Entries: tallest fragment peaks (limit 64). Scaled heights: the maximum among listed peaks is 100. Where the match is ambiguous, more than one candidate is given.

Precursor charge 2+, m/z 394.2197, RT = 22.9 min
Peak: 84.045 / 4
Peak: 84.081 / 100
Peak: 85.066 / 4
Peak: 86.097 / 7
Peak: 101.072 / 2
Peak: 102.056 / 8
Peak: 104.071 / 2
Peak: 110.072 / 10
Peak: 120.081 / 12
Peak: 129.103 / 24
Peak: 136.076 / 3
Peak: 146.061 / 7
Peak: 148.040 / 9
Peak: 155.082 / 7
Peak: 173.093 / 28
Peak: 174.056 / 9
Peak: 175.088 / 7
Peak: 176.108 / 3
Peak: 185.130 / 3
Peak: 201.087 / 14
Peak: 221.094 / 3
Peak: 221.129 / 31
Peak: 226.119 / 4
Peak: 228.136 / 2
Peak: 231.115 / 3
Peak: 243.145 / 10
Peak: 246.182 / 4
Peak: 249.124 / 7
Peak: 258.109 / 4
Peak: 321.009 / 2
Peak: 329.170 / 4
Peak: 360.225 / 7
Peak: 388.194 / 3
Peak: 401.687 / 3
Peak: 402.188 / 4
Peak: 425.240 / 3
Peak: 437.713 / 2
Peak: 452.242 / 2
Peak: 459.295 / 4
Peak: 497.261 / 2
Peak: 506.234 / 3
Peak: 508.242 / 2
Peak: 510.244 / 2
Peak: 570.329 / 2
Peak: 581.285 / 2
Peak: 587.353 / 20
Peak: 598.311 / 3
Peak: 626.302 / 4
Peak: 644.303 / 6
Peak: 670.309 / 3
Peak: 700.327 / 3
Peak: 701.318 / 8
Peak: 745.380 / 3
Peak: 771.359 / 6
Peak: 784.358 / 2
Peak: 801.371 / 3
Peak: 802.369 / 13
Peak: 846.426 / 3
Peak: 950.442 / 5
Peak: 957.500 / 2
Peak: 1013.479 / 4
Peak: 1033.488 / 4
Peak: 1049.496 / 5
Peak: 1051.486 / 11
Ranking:
  AEGAVNKV [0.99]
Calculated monoisotopic mass: 786.4236 Da | Precursor error: +1.6 ppm | Explained intensity: 40% | Bonds covered: 5 of 7 | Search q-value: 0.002 | Protein: Formin-1 (FMN1, Q68DA7) | Residues: 413-420 | Species: Homo sapiens | Measured neutral mass: 786.425 Da
Peak assignments: imm E-H2O (84.045), imm K-NH3 (84.081), imm E (102.056), a2 (173.093), b2 (201.087), y2 (246.182), b3 (258.109), y3 (360.225), y4 (459.295), y6-NH3 (570.329), y6 (587.353)

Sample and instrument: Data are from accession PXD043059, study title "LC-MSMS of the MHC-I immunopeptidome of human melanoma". The sample analysed here came from Homo sapiens. Tissue or cell lysis in CHAPS buffer, MHC I immunoprecipitation with W6/32 antibody beads, acid elution, C18 stage-tip peptide isolation; nanoLC-MS/MS on Orbitrap (Q Exactive HF / HF-X), positive mode, data-dependent acquisition. The sample: extract: MHC class I immunoprecipitated peptides. No protease digestion was performed before the peptides were measured.